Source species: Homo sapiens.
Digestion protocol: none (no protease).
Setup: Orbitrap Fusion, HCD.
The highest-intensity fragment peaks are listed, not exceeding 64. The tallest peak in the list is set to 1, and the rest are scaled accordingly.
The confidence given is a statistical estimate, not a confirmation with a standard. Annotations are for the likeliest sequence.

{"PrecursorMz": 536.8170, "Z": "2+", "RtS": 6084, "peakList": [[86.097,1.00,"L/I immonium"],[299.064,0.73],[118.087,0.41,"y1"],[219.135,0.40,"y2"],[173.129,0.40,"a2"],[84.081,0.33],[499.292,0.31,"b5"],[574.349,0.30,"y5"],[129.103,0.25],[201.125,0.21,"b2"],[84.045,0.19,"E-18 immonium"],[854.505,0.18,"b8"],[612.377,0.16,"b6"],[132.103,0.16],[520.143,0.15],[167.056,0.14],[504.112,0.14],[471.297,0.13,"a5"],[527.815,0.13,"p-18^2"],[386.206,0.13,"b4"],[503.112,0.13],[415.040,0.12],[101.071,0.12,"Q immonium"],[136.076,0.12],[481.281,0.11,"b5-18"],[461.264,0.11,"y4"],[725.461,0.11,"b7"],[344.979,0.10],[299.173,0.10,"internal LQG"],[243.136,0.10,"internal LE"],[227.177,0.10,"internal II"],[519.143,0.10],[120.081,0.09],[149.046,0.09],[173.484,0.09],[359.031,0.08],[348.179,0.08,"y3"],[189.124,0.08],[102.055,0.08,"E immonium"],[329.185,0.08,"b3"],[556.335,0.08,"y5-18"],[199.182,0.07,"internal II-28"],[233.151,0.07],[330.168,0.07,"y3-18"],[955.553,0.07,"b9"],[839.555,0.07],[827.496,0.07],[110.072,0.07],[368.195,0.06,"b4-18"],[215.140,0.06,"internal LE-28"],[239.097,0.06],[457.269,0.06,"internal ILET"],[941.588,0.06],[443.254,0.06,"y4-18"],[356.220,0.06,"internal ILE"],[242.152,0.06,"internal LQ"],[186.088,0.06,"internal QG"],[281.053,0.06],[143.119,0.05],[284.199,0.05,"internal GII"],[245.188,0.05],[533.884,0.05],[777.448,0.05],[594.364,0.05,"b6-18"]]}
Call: SLQGIILETV
Estimated confidence: 99%
Modifications: none
Chemical formula: C48H85N11O16
Intensity explained: 62%
Bond coverage: 8 of 9
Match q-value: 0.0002
Protein's organism: Homo sapiens
Neutral mass: 1071.619 Da